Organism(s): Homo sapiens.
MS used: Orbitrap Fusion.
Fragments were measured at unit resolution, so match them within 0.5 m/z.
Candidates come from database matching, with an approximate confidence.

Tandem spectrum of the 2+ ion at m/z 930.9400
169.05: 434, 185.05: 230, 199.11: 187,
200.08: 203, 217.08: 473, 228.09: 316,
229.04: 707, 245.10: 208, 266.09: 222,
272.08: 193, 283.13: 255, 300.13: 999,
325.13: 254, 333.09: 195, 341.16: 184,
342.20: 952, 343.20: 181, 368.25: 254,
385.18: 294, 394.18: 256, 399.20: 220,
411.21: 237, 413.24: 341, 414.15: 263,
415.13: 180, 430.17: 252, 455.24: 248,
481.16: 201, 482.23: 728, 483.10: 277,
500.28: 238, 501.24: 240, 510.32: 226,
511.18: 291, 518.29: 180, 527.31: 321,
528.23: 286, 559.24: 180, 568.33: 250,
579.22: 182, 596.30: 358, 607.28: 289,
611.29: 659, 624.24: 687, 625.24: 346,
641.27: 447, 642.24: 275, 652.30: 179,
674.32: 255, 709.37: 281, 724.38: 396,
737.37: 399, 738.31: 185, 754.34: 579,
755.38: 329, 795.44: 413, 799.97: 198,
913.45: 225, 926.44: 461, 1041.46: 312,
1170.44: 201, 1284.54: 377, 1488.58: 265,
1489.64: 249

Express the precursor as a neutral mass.
1859.865 Da, found by subtracting 1.00728 from the m/z and multiplying the difference by 2.

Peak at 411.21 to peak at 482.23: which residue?
The distance between the peaks is 71.02, which fits the residue mass of alanine (A), 71.04.

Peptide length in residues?
The peptide has 16 residues.

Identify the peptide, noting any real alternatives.
LMQGFNEDMAIEAQQK[+8.0142] [high, 99%]

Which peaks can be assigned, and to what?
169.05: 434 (?), 185.05: 230 (?), 199.11: 187 (?),
200.08: 203 (?), 217.08: 473 (a(2)), 228.09: 316 (?),
229.04: 707 (?), 245.10: 208 (b(2)), 266.09: 222 (y(2)-NH3),
272.08: 193 (?), 283.13: 255 (y(2)), 300.13: 999 (?),
325.13: 254 (?), 333.09: 195 (?), 341.16: 184 (?),
342.20: 952 (?), 343.20: 181 (?), 368.25: 254 (?),
385.18: 294 (?), 394.18: 256 (y(3)-NH3), 399.20: 220 (?),
411.21: 237 (y(3)), 413.24: 341 (b(4)-NH3), 414.15: 263 (?),
415.13: 180 (?), 430.17: 252 (b(4)), 455.24: 248 (?),
481.16: 201 (?), 482.23: 728 (y(4)), 483.10: 277 (y(4) isotope),
500.28: 238 (?), 501.24: 240 (?), 510.32: 226 (?),
511.18: 291 (?), 518.29: 180 (?), 527.31: 321 (?),
528.23: 286 (?), 559.24: 180 (b(5)-H2O), 568.33: 250 (?),
579.22: 182 (?), 596.30: 358 (?), 607.28: 289 (?),
611.29: 659 (y(5)), 624.24: 687 (?), 625.24: 346 (?),
641.27: 447 (?), 642.24: 275 (?), 652.30: 179 (?),
674.32: 255 (b(6)-NH3), 709.37: 281 (?), 724.38: 396 (y(6)),
737.37: 399 (?), 738.31: 185 (?), 754.34: 579 (?),
755.38: 329 (?), 795.44: 413 (y(7)), 799.97: 198 (y(14)-H2O++),
913.45: 225 (?), 926.44: 461 (y(8)), 1041.46: 312 (y(9)),
1170.44: 201 (y(10)), 1284.54: 377 (y(11)), 1488.58: 265 (y(13)),
1489.64: 249 (y(13) isotope)

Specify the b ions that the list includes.
b2 and b4.

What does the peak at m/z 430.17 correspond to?
Ion b(4) is the peak at m/z 430.17: the first 4 residues (LMQG), charge 1+.

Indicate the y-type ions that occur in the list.
y2, y3, y4, y5, y6, y7, y8, y9, y10, y11 and y13.